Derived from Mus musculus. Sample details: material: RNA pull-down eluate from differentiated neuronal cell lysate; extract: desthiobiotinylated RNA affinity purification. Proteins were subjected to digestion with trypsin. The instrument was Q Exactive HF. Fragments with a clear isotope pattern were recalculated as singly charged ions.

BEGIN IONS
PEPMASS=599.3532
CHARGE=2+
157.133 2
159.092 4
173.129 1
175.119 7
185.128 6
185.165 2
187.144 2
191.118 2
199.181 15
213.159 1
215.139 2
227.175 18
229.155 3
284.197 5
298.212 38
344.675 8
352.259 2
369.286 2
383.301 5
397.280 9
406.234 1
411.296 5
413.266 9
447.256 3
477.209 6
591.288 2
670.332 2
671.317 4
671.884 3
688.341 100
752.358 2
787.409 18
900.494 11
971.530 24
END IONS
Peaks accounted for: {"175.119": "y(1)+ +R", "591.288": "y(4)+ +PW[+31.9898]T", "688.341": "y(5)+ +P", "344.675": "y(5)++", "787.409": "y(6)+ +V", "900.494": "y(7)+ +L", "971.530": "y(8)+ +A", "227.175": "b(2)+ +IL", "298.212": "b(3)+ +A", "411.296": "b(4)+ +L", "477.209": "y(3)-NH3+", "670.332": "y(5)-H2O+", "671.317": "y(5)-NH3+", "199.181": "a(2)+", "383.301": "a(4)+", "157.133": "int(LA-CO)", "185.128": "int(LA)", "185.165": "int(LV-CO)", "213.159": "int(LV)", "284.197": "int(ALV)", "397.280": "int(LALV)", "159.092": "imm W"}
Interpretation: ILALVPPW[+31.9898]TR
Confidence: fairly high, 85%
PTMs: dioxidation on W8; Molecular formula: C57H92N14O14; Calculated monoisotopic mass: 1196.6917 Da; Error: +0.1 ppm; Explained intensity: 90%; Cleavages seen: 6 of 9; From protein: Elongator complex protein 3 (Elp3, Q9CZX0); Residues: 352-361; Organism: Mus musculus; Precursor neutral mass: 1196.692 Da